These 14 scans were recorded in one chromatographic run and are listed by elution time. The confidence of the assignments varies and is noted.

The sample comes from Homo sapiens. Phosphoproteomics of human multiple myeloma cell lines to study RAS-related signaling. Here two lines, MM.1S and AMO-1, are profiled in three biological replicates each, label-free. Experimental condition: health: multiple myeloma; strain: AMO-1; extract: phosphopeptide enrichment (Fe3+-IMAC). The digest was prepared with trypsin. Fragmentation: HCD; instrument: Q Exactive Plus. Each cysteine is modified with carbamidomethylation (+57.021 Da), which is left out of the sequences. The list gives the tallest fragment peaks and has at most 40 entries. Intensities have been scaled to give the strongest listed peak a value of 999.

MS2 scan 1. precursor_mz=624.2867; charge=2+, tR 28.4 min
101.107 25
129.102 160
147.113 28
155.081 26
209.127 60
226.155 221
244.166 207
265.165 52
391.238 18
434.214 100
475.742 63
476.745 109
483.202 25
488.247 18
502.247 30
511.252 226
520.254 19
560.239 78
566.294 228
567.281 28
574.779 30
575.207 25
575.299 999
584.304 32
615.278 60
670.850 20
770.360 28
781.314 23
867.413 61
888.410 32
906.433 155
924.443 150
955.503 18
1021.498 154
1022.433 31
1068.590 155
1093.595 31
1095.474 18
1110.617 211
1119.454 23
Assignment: KPGPSGPSES(ph)PK - 85%; alternatively KPGPSGPS(ph)ESPK - 10%
Localization is not certain.
Labelled peaks (best match):
- 575.299: precursor-H3PO4²⁺
- 511.252: y11-H3PO4²⁺
- 226.155: b2
- 244.166: y2
- 129.102: y1-H2O
- 906.433: b10-H3PO4
- 1021.498: y11-H3PO4
- 924.443: y10-H3PO4
- 434.214: y9-H3PO4²⁺
- 560.239: y11²⁺
- 867.413: y9-H3PO4
- 615.278: precursor-H2O²⁺
- 209.127: b2-NH3
- 265.165: b3-H2O
- 502.247: b11-H3PO4²⁺
- 770.360: y8-H3PO4
- 147.113: y1
- 155.081: internal PG
- 483.202: y9²⁺
- 101.107: a1
- 781.314: y7

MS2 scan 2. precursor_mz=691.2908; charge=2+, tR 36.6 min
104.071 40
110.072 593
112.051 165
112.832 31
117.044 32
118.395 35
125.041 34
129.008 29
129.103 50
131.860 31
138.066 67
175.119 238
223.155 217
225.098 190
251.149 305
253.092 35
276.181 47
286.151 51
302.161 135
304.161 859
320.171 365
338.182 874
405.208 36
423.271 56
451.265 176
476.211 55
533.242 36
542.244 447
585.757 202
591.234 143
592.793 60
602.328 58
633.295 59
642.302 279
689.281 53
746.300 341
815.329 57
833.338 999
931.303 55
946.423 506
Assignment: ISHLSGSGS(ph)GDER - 50%; alternatively ISHLSGS(ph)GSGDER - 45%
Localization is not certain.
Labelled peaks (best match):
- 833.338: y9-H3PO4
- 338.182: b3
- 304.161: y2
- 110.072: imm(H)
- 946.423: y10-H3PO4
- 542.244: y11-H3PO4²⁺
- 320.171: b3-H2O
- 746.300: y8-H3PO4
- 251.149: internal HL
- 642.302: precursor-H3PO4²⁺
- 175.119: y1
- 223.155: internal HL-CO
- 585.757: y12-H3PO4²⁺
- 225.098: internal SH
- 451.265: b4
- 591.234: y11²⁺
- 423.271: a4
- 476.211: y4
- 931.303: y9
- 689.281: y7-H3PO4
- 286.151: y2-H2O

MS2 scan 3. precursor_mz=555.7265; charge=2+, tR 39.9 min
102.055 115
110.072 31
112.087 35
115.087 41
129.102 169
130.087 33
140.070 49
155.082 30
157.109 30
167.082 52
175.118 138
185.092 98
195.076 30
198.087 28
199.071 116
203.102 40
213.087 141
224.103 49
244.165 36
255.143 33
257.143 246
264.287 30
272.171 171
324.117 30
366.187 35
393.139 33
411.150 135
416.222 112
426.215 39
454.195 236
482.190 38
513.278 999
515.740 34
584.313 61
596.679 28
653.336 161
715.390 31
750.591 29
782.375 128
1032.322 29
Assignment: ETES(ph)APGSPR - 98%
Labelled peaks:
- 513.278: y5
- 257.143: y5²⁺
- 272.171: y2
- 653.336: y7-H3PO4
- 213.087: b2-H2O
- 175.118: y1
- 782.375: y8-H3PO4
- 102.055: a1
- 416.222: y4
- 185.092: internal SP
- 584.313: y6
- 167.082: internal SP-H2O
- 203.102: a2
- 112.087: imm(R-NH3)
- 255.143: y2-NH3
- 155.082: internal PG
- 157.109: y1-H2O

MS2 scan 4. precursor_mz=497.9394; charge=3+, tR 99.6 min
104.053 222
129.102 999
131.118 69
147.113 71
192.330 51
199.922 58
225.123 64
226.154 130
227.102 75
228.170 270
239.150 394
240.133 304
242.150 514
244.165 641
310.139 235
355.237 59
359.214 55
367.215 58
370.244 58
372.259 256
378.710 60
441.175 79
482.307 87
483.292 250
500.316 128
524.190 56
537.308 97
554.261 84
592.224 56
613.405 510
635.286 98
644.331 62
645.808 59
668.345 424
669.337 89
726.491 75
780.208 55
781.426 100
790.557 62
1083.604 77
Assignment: VKT(ph)PEMIIQKPK - 99%
Labelled peaks:
- 129.102: y1-H2O
- 244.165: y2
- 242.150: y4-NH3²⁺
- 613.405: y5
- 668.345: b6-H3PO4
- 228.170: b2
- 372.259: y3
- 483.292: y4-NH3
- 104.053: imm(M)
- 226.154: y2-H2O
- 500.316: y4
- 781.426: b7-H3PO4
- 635.286: b5
- 537.308: b5-H3PO4
- 482.307: y4-H2O
- 1083.604: y9
- 726.491: y6
- 227.102: internal PE
- 147.113: y1
- 355.237: y3-NH3
- 370.244: internal IQK

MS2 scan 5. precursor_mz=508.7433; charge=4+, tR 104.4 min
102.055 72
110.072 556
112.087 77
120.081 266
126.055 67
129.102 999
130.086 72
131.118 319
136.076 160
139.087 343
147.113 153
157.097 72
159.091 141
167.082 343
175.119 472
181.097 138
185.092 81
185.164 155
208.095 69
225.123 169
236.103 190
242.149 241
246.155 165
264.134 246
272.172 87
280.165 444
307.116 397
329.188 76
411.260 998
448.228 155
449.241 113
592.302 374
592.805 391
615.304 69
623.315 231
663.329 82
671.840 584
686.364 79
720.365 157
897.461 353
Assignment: IQPSS(ph)PPPNHPNNHLFR - 70%; alternatively IQPS(ph)SPPPNHPNNHLFR - 20%
Localization is not certain.
Labelled peaks (best match):
- 671.840: y11²⁺
- 110.072: imm(H)
- 175.119: y1
- 592.302: b6-H3PO4
- 897.461: y7
- 120.081: imm(F)
- 242.149: b2
- 623.315: y10²⁺
- 225.123: b2-NH3
- 720.365: y12²⁺
- 448.228: y11³⁺
- 449.241: y7²⁺
- 663.329: y11-NH3²⁺
- 686.364: y5
- 112.087: imm(R-NH3)

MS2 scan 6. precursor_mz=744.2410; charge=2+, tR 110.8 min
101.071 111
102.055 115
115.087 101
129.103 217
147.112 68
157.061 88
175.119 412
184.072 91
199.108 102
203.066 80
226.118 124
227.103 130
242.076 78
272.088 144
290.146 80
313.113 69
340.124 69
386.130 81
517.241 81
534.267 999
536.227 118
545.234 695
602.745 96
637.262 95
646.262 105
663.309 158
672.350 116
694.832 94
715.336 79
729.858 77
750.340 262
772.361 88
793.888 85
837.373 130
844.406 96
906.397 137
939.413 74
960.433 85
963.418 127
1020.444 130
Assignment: SDS(ph)GGS(ph)SSEPFDR - 90%; alternatively S(ph)DSGGS(ph)SSEPFDR - 10%
Localization is not certain.
Labelled peaks (best match):
- 534.267: y4
- 175.119: y1
- 750.340: y6
- 663.309: y5
- 272.088: b3-H3PO4
- 906.397: y8-H3PO4
- 837.373: y7
- 1020.444: y10-H3PO4
- 227.103: internal EP
- 963.418: y9-H3PO4
- 102.055: imm(E)
- 199.108: internal EP-CO
- 386.130: b5-H3PO4
- 517.241: y4-NH3
- 203.066: b2
- 290.146: y2

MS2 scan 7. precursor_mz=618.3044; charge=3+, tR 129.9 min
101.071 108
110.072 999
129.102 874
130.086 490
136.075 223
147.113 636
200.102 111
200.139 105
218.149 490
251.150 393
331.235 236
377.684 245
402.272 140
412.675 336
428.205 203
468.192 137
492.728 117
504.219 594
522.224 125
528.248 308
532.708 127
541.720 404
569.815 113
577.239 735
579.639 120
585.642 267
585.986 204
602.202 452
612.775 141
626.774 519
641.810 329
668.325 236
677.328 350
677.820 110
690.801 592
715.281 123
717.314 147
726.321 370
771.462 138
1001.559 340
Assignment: YRS(ph)DIHTEAVQAALAK - 99%
Labelled peaks:
- 110.072: imm(H)
- 129.102: y1-H2O
- 577.239: b9²⁺
- 147.113: y1
- 504.219: b4-H3PO4
- 690.801: b11²⁺
- 626.774: b10²⁺
- 130.086: y1-NH3
- 218.149: y2
- 602.202: b4
- 541.720: b8²⁺
- 251.150: internal IH
- 726.321: b12²⁺
- 677.328: b12-H3PO4²⁺
- 1001.559: y10
- 641.810: b11-H3PO4²⁺
- 528.248: b9-H3PO4²⁺
- 585.642: precursor-H3PO4³⁺
- 377.684: b6-H3PO4²⁺
- 331.235: y3
- 136.075: imm(Y)
- 428.205: b7-H3PO4²⁺
- 717.314: b12-H2O²⁺
- 402.272: y4
- 468.192: b7-H2O²⁺
- 532.708: b8-H2O²⁺
- 715.281: b5
- 492.728: b8-H3PO4²⁺
- 569.815: y11²⁺
- 200.102: internal QA
- 101.071: imm(Q)
- 200.139: y2-H2O

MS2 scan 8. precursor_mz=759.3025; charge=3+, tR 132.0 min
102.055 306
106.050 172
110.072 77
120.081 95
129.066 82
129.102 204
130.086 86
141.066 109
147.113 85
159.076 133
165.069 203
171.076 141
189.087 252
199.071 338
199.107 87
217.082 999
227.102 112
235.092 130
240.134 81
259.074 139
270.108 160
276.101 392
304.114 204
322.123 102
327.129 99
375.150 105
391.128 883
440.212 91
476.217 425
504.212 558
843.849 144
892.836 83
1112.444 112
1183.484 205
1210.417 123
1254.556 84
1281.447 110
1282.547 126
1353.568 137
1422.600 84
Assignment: M(ox)QDIPEETES(ph)RDGEAVASES - 60%; alternatively M(ox)QDIPEET(ph)ESRDGEAVASES - 30%
Localization is not certain.
Labelled peaks (best match):
- 217.082: y2-H2O
- 391.128: b3
- 504.212: b4
- 476.217: a4
- 276.101: b2
- 102.055: imm(E)
- 304.114: y3-H2O
- 106.050: y1
- 843.849: b15-H3PO4²⁺
- 259.074: b2-NH3
- 159.076: internal AS
- 235.092: y2
- 227.102: internal PE
- 141.066: internal AS-H2O
- 375.150: y4-H2O
- 322.123: y3
- 327.129: b3-CH4SO
- 440.212: b4-CH4SO
- 199.107: internal PE-CO
- 892.836: b15²⁺

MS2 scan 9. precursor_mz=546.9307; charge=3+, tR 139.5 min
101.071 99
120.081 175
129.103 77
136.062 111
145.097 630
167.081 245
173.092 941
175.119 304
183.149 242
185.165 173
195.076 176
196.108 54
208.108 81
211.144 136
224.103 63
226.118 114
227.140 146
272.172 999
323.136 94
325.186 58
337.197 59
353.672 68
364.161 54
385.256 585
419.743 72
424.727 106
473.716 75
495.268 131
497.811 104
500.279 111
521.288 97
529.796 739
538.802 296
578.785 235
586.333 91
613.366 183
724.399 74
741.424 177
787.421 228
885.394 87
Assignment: TAVIPINGS(ph)PRT(ph)PR - 90%
Labelled peaks:
- 272.172: y2
- 173.092: b2
- 145.097: a2
- 175.119: y1
- 578.785: y10-H3PO4²⁺
- 473.716: y8-H3PO4²⁺
- 353.672: y5²⁺
- 325.186: internal PIN

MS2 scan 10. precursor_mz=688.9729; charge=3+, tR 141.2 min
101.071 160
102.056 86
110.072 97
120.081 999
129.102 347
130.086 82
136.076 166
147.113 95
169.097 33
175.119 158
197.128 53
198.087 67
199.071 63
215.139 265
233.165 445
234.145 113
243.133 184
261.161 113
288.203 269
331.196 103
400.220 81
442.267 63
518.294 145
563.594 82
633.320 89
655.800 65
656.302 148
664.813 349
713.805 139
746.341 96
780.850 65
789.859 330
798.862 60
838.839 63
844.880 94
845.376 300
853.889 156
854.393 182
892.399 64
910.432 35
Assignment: FLQSYPGRGS(ph)GSDDTELR - 90%; alternatively FLQSYPGRGSGS(ph)DDTELR - 5%
Localization is not certain.
Labelled peaks (best match):
- 120.081: imm(F)
- 233.165: a2
- 664.813: y13-H3PO4²⁺
- 789.859: y15-H3PO4²⁺
- 288.203: y2
- 215.139: internal EL-CO
- 243.133: internal EL
- 854.393: y16-H3PO4²⁺ isotope
- 136.076: imm(Y)
- 101.071: imm(Q)
- 175.119: y1
- 853.889: y16-H3PO4²⁺
- 518.294: y4
- 713.805: y13²⁺
- 261.161: b2
- 746.341: y14-H3PO4²⁺
- 633.320: y5
- 102.056: imm(E)
- 400.220: y3-NH3
- 892.399: y8
- 838.839: y15²⁺
- 910.432: y17-H3PO4²⁺

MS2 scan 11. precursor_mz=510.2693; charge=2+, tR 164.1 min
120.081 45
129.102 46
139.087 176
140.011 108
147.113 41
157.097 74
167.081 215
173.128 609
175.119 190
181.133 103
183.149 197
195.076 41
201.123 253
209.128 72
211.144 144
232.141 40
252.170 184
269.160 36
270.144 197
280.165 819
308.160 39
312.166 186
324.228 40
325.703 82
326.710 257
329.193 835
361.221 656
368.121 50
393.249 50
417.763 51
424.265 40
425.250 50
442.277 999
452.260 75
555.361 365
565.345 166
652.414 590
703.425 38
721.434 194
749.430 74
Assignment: SLS(ph)PILPGR - 99%
Labelled peaks:
- 442.277: y4
- 329.193: y3
- 361.221: y7-H3PO4²⁺
- 173.128: a2
- 652.414: y6
- 555.361: y5
- 326.710: y6²⁺
- 201.123: b2
- 183.149: internal PI-CO
- 270.144: b3-H3PO4
- 721.434: y7-H3PO4
- 175.119: y1
- 312.166: y3-NH3
- 211.144: internal PI
- 417.763: y8-H3PO4²⁺
- 368.121: b3
- 425.250: y4-NH3
- 232.141: y2
- 324.228: internal PIL
- 424.265: y4-H2O

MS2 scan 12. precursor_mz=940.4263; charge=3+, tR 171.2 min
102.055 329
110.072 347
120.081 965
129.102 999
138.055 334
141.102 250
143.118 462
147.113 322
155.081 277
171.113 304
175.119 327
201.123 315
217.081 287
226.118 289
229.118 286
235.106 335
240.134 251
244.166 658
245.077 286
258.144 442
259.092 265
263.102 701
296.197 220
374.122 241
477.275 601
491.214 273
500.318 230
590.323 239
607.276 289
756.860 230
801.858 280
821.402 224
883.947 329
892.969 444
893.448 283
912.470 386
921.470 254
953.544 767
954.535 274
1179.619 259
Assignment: FDLDEEMGPPGSS(ph)PTPEPPQKEVQK - 45%; alternatively FDLDEEMGPPGSSPT(ph)PEPPQKEVQK - 30%; alternatively FDLDEEMGPPGS(ph)SPTPEPPQKEVQK - 15%
Localization is not certain.
Labelled peaks (best match):
- 129.102: y1-H2O
- 120.081: imm(F)
- 953.544: y8
- 263.102: b2
- 477.275: y8²⁺
- 892.969: y17-H3PO4²⁺
- 258.144: y2-NH3
- 235.106: a2
- 102.055: imm(E)
- 147.113: y1
- 491.214: b4
- 921.470: y18-H3PO4²⁺
- 374.122: internal DEE
- 590.323: y10²⁺

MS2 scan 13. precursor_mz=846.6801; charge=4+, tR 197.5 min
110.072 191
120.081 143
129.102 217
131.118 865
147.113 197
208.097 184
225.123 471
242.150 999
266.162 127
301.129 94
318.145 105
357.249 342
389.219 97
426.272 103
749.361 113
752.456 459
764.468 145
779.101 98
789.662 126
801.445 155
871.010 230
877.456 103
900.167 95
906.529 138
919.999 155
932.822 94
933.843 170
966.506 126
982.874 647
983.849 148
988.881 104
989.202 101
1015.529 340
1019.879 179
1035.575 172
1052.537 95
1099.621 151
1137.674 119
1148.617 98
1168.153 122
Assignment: IQFTSLYHKEEAPAS(ph)PLRPLYPQIS(ph)PLK - 85%
Labelled peaks:
- 242.150: b2
- 225.123: b2-NH3
- 752.456: y13-H3PO4²⁺
- 357.249: y3
- 129.102: y1-H2O
- 147.113: y1
- 110.072: imm(H)
- 919.999: y16-H3PO4²⁺
- 801.445: y13²⁺
- 764.468: y7-H3PO4
- 120.081: imm(F)
- 266.162: internal HK
- 1137.674: y10-H3PO4
- 426.272: y4-H3PO4
- 1148.617: y20-H3PO4²⁺
- 389.219: b3
- 301.129: internal YH

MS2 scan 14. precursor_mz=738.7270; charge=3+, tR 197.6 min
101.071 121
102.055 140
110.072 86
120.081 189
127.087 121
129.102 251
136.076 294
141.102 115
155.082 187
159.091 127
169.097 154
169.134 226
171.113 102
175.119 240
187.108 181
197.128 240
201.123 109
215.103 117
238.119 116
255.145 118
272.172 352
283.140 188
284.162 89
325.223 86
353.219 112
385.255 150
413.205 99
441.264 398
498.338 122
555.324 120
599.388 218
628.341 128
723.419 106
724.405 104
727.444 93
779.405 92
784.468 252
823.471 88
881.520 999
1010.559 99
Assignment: LGAQTPVGVST(ph)LEPGQTLLPR - 50%; alternatively LGAQTPVGVS(ph)TLEPGQTLLPR - 45%
Localization is not certain.
Labelled peaks (best match):
- 881.520: y8
- 441.264: y8²⁺
- 272.172: y2
- 784.468: y7
- 175.119: y1
- 197.128: internal PV
- 169.134: internal PV-CO
- 599.388: y5
- 283.140: internal PGQ
- 155.082: internal PG
- 187.108: internal VS
- 169.097: internal VS-H2O
- 385.255: y3
- 102.055: imm(E)
- 498.338: y4
- 101.071: imm(Q)
- 127.087: internal PG-CO
- 255.145: y2-NH3
- 353.219: internal PVGV
- 724.405: b8
- 171.113: b2
- 1010.559: y9
- 727.444: y6
- 823.471: b9